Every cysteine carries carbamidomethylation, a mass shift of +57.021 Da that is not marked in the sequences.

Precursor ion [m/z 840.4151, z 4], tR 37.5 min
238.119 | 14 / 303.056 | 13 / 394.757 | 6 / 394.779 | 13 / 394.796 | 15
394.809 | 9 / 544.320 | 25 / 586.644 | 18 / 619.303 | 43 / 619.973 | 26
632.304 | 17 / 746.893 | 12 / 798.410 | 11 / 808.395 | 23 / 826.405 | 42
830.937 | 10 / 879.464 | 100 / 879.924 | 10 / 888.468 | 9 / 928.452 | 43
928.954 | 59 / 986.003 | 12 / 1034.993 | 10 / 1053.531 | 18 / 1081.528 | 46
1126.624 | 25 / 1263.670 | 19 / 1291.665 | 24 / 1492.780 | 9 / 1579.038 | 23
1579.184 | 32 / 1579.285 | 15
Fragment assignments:
544.320  y5
1126.624  y10
879.924  y16^2
928.452  y17^2
619.303  y17^3
1053.531  y30^3
826.405  b8
1081.528  b11
1291.665  b13
1492.780  y14-H3PO4
746.893  y14-H3PO4^2
830.937  y16-H3PO4^2
879.464  y17-H3PO4^2
808.395  b8-H2O
798.410  a8
1263.670  a13
928.954  y17^2 iso1
Sequence: EAGSRDPLPSAPLPDPPAPAES[Phospho]PKELDLGAQR, probability 90%
Mods: phosphorylation on S22
Error: +2.1 ppm
Share of listed intensity explained: 69%
Bonds covered: 8 of 31
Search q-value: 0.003
Protein: Centromere protein V-like protein 3 (CENPVL3, A0A0U1RRI6)
Protein positions: 69-100

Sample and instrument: Material from Homo sapiens was analysed. HA-RelA U2OS lysates; anti-HA magnetic bead IP, RapiGest elution, trypsin digestion, TiO2 phosphopeptide enrichment; nanoLC C18 80 min gradient on Q Exactive HF, DDA top 10. Enzyme used for proteolysis: trypsin. Peptides were fragmented with HCD and the spectra were recorded on Q Exactive HF.